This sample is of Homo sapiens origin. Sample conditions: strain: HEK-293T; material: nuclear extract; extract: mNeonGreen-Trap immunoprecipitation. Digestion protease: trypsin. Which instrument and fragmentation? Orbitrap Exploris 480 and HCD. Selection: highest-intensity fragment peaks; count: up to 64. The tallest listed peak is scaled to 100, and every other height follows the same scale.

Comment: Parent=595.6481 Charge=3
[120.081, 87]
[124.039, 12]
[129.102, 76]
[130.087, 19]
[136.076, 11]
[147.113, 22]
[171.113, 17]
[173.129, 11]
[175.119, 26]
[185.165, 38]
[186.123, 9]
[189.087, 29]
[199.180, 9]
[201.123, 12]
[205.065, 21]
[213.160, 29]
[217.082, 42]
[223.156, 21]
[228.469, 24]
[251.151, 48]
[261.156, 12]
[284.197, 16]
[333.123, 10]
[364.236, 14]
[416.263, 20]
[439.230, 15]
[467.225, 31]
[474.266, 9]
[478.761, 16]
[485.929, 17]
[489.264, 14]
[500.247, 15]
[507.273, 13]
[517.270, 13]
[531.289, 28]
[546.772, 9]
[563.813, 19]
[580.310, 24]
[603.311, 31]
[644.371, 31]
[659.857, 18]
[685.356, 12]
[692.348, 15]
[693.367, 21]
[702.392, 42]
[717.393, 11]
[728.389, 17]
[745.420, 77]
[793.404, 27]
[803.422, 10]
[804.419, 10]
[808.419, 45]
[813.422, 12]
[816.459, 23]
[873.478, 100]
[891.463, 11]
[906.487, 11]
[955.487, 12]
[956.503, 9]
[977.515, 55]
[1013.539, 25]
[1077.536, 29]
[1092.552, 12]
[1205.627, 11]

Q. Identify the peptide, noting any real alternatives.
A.
* SELHLLDFQGKQQNK (99%)

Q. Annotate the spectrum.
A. 147.113 y1, 261.156 y2, 517.270 y4, 702.392 y6, 977.515 y8, 489.264 y8++, 1092.552 y9, 546.772 y9++, 1205.627 y10, 603.311 y10++, 659.857 y11++, 728.389 y12++, 485.929 y12+++, 217.082 b2, 467.225 b4, 580.310 b5, 808.419 b7, 955.487 b8, 129.102 y1-H2O, 130.087 y1-NH3, 500.247 y4-NH3, 685.356 y6-NH3, 813.422 y7-NH3, 189.087 a2, 439.230 a4, 364.236 int. LHL, 120.081 imm. F
Looks chimeric with: IGM(+15.99)GATLDIQR, charge 2, m/z 595.81; its peaks: 171.113 b2, 175.119 y1, 416.263 y3, 531.289 y4, 644.371 y5, 745.420 y6, 816.459 y7, 873.478 y8, 1077.536 y10